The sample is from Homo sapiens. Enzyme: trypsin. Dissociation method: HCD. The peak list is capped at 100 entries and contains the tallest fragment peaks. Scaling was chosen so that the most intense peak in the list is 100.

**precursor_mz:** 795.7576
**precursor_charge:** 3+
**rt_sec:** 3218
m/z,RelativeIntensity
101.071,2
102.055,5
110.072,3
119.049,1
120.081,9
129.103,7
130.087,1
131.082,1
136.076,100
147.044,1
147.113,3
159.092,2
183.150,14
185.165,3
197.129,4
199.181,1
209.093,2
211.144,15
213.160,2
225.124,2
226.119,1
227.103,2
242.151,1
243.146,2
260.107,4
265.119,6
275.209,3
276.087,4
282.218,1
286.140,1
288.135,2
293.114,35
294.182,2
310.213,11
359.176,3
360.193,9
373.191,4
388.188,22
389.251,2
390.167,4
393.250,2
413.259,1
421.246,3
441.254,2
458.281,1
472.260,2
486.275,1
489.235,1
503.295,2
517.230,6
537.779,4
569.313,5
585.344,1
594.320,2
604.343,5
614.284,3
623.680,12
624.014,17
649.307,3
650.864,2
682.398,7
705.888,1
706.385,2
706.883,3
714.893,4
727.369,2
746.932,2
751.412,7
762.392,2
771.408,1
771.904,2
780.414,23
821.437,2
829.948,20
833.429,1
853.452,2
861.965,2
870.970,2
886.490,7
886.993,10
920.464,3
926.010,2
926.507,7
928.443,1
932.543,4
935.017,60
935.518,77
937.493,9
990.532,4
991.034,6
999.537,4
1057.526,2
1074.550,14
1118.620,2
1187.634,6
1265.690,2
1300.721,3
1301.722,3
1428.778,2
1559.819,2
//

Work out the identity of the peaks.
147.113: y1; 275.209: y2; 389.251: y3; 503.295: y4; 604.343: y5; 751.412: y6; 937.493: y7; 1074.550: y8; 537.779: y8++; 1187.634: y9; 594.320: y9++; 1300.721: y10; 650.864: y10++; 1428.778: y11; 714.893: y11++; 1559.819: y12; 780.414: y12++; 829.948: y13++; 886.490: y14++; 935.017: y15++; 999.537: y16++; 225.124: b2; 388.188: b3; 517.230: b4; 614.284: b5; 727.369: b6; 129.103: y1-H2O; 130.087: y1-NH3; 920.464: y7-NH3; 1057.526: y8-NH3; 705.888: y11-H2O++; 706.385: y11-NH3++; 771.408: y12-H2O++; 771.904: y12-NH3++; 821.437: y13-NH3++; 926.010: y15-H2O++; 926.507: y15-NH3++; 990.532: y16-H2O++; 197.129: a2; 360.193: a3; 489.235: a4; 183.150: internal-PL-CO; 185.165: internal-LV-CO; 209.093: internal-EP-H2O; 211.144: internal-PL; 213.160: internal-LV; 227.103: internal-EP; 242.151: internal-QL; 243.146: internal-NK; 260.107: internal-MQ; 265.119: internal-YE-CO; 293.114: internal-YE; 310.213: internal-PLV; 359.176: internal-VMQ; 373.191: internal-MQL; 390.167: internal-YEP; 441.254: internal-PLVM; 472.260: internal-LVMQ; 486.275: internal-MQLI; 569.313: internal-PLVMQ; 682.398: internal-PLVMQL; 101.071: immonium Q; 102.055: immonium E; 110.072: immonium H; 120.081: immonium F; 136.076: immonium Y; 159.092: immonium W; 706.883: y11-NH3++ isotope; 886.993: y14++ isotope; 935.518: y15++ isotope; 991.034: y16-H2O++ isotope; 1301.722: y10 isotope

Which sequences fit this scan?
(-17.03)-QLYEPLVMQLIHWFTNNKK
Chance of being right: 0.99
Also possible: none found

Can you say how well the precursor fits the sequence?
Theory gives m/z 795.7523; the error is then +6.6 ppm.